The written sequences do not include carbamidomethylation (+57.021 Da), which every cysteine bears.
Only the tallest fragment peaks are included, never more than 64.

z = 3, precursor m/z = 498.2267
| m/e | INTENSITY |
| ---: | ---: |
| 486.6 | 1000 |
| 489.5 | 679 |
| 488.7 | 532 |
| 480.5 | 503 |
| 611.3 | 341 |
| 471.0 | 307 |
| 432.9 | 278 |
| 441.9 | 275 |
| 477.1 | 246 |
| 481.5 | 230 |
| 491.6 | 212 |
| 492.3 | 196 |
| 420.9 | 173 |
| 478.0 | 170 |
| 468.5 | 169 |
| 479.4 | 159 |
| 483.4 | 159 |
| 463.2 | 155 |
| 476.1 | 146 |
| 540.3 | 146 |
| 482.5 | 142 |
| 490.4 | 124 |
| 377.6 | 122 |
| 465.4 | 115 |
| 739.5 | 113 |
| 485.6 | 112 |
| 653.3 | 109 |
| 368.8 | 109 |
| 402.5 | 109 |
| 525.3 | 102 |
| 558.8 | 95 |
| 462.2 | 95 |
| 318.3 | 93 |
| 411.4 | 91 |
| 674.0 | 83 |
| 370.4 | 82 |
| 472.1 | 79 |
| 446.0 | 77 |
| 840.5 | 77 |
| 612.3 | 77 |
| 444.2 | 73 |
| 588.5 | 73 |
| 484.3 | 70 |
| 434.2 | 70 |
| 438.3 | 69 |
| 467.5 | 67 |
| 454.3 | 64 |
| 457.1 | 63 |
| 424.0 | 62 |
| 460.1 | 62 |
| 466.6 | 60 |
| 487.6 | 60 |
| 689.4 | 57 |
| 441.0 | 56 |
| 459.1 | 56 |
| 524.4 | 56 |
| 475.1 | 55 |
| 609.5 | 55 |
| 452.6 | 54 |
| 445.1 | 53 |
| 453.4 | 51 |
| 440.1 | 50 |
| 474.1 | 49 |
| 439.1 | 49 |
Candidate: KM(ox)M(ox)TETQAEYTK
ID confidence: very strong, 99%
Chemical formula: C61H101N15O24S2
Bond coverage: 7 of 11
Observed mass: 1491.658 Da
Peaks accounted for: 368.8 (b6-18^2+); 370.4 (y6^2+); 377.6 (b6^2+); 411.4 (y3); 420.9 (y7^2+); 432.9 (b7-18^2+); 441.9 (b7^2+); 468.5 (b8-18^2+); 485.6 (y8^2+); 492.3 (parent-18^3+); 524.4 (b4); 540.3 (y4); 609.5 (y10^2+); 611.3 (y5); 612.3 (y5 isotope); 653.3 (b5); 674.0 (b11^2+ or y11-18^2+); 739.5 (y6); 840.5 (y7)

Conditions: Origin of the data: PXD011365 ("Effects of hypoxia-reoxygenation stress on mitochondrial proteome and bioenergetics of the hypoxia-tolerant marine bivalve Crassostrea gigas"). The sample under study is from Magallana gigas. Digestion was done with trypsin. Fragments were measured at unit resolution, so match them within 0.5 m/z.